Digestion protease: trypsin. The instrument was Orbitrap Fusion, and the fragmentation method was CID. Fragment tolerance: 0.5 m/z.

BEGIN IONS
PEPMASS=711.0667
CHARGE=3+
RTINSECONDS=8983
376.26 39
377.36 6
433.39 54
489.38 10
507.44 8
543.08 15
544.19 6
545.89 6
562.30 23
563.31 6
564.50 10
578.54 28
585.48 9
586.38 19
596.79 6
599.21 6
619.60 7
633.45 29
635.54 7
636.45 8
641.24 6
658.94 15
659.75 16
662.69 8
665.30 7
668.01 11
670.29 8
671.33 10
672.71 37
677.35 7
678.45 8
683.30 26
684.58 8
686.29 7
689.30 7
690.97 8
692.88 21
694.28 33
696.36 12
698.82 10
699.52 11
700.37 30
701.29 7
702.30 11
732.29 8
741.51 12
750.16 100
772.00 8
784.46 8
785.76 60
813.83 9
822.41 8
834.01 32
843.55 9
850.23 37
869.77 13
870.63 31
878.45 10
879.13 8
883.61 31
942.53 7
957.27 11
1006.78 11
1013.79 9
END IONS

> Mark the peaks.
376.26 [y1]; 433.39 [y2]; 562.30 [y3]; 633.45 [y4]; 732.29 [y5]; 599.21 [b4]; 843.55 [b6]; 1013.79 [b7]; 507.44 [b7^2]; 543.08 [b8^2]; 578.54 [b9^2]; 700.37 [b11^2]; 750.16 [b12^2]; 785.76 [b13^2]; 850.23 [b14^2]; 878.45 [b15^2]; 377.36 [y1+i]; 563.31 [y3+i]

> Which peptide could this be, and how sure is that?
* (tmt)-IANAIMK(ac)AADEVAEGK(tmt), secure, 99%

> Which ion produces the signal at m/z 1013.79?
m/z 1013.79 corresponds to b7, i.e. the first 7 residues (IANAIMK), charge 1+.